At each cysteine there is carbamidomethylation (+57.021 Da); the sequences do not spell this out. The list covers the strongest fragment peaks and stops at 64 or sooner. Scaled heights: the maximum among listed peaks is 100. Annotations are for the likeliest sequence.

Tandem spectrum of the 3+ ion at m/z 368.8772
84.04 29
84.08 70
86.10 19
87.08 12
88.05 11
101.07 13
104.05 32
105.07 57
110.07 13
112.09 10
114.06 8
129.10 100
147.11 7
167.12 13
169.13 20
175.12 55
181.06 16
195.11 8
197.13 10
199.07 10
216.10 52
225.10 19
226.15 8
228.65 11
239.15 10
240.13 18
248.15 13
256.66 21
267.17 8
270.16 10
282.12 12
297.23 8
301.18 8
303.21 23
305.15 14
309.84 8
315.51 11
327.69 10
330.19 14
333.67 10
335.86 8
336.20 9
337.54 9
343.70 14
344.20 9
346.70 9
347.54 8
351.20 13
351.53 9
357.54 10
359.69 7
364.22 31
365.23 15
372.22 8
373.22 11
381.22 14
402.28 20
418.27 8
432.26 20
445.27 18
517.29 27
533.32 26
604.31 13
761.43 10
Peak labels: nothing assigned
Leading candidate: no reliable match
Observed mass: 1103.610 Da

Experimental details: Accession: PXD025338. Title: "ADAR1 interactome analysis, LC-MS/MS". organism=Homo sapiens. Experimental condition: strain: HEK-293T; material: cells. Enzyme: trypsin. Which instrument and fragmentation? Q Exactive and HCD.